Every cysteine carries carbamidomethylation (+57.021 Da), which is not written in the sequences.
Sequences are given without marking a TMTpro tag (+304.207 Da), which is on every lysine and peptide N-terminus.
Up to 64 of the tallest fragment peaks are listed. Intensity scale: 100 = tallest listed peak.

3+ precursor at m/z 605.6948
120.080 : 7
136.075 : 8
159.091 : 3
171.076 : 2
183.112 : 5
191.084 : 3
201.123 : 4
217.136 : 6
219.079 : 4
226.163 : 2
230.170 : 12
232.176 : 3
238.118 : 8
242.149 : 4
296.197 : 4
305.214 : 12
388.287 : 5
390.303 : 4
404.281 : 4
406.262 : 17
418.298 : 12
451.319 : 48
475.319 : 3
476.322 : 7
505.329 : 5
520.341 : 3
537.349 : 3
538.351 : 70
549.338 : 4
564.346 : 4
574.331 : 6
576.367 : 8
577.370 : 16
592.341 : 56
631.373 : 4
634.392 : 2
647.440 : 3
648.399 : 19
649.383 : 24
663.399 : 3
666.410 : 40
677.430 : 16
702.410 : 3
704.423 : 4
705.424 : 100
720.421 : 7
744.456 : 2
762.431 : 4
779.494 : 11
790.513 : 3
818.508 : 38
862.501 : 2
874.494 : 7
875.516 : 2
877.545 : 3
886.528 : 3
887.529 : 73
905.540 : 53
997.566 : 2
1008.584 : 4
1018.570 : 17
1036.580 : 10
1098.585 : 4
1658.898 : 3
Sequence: TWLLSMIQSK
Probability: 0.99
Chemical formula: C71[13C]14H141N15[15N]4O21S | Calculated monoisotopic mass: 1814.0621 Da | Error: +0.2 ppm | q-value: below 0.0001 | From protein: Nuclear RNA export factor 1 (Nxf1, Q99JX7) | Position in protein: 132-141 | Protein's organism: Mus musculus | Order taken from the database: none
Fragment ions: 159.091: immonium W | 183.112: LS-H2O internal | 191.084: SM-CO internal | 201.123: LS internal | 219.079: SM internal | 226.163: y1++ | 242.149: IQ internal | 305.214: cleaved tag | 406.262: b1 | 451.319: y1 | 520.341: y2-H2O | 538.351: y2 | 564.346: a2 | 574.331: b2-H2O | 592.341: b2 | 648.399: y3-H2O | 649.383: y3-NH3 | 666.410: y3 | 677.430: a3 | 705.424: b3 | 779.494: y4 | 790.513: a4 | 818.508: b4 | 877.545: a5 | 887.529: b5-H2O | 905.540: b5 | 997.566: y6 | 1008.584: a6 | 1018.570: b6-H2O | 1036.580: b6

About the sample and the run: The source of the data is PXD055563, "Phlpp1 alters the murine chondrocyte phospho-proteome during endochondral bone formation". The sample under study is from Mus musculus. Experimental condition: material: chondrocytes; extract: total protein (unenriched); fraction: 09. Protease: trypsin. The spectra were recorded on Orbitrap Fusion Lumos.